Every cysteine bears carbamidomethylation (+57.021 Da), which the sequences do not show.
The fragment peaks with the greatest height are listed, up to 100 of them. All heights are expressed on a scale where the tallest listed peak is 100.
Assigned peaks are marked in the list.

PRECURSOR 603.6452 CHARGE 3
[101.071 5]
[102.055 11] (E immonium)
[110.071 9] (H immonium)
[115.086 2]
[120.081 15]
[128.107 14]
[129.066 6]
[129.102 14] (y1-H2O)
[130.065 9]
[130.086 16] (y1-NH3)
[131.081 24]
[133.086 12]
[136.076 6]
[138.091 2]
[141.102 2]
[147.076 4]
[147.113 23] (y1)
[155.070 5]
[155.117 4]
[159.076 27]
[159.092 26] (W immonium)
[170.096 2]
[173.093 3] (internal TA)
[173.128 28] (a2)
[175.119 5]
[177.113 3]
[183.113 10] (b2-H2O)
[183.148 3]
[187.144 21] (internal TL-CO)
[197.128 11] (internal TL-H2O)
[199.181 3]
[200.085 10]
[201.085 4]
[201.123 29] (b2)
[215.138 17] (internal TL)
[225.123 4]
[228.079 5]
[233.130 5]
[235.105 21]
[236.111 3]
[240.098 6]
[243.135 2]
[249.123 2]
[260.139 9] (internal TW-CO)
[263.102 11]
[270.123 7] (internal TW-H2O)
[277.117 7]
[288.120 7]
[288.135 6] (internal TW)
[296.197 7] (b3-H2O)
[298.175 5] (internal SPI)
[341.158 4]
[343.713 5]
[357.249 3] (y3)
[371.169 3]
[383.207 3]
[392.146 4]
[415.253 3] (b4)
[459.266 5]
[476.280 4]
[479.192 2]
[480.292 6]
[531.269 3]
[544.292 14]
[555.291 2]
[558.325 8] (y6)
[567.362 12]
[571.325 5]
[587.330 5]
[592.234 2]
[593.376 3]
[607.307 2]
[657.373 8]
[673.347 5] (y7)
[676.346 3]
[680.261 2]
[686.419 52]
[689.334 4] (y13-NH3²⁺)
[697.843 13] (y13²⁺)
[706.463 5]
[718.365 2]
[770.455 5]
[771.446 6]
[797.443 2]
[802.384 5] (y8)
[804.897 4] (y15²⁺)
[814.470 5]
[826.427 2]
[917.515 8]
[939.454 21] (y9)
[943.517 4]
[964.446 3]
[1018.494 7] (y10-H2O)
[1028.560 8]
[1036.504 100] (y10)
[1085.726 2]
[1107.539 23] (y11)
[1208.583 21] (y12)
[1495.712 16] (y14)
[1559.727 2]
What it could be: {"VTLTWTAPHEDGGSPIK": "99%"}
Formula: C81H125N21O26
Calculated monoisotopic mass: 1807.9105 Da
Mass error: +1.8 ppm
Cleavages seen: 12 of 16
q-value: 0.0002
Protein match: Titin isoform X1 (ttn.1, A0AC58GHJ4)
Position in protein: 14812-14828
Measured neutral mass: 1807.914 Da
Order not shown by the fragments: V1-T2, G12-S14, P15-I16

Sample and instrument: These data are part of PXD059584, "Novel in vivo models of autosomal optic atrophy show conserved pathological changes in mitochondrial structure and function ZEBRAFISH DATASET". Sample source (organism): Danio rerio. Enzyme: trypsin. Measurements were performed with Q Exactive as the instrument. Fragment peaks have been charge-reduced to 1+ wherever their charge could be determined.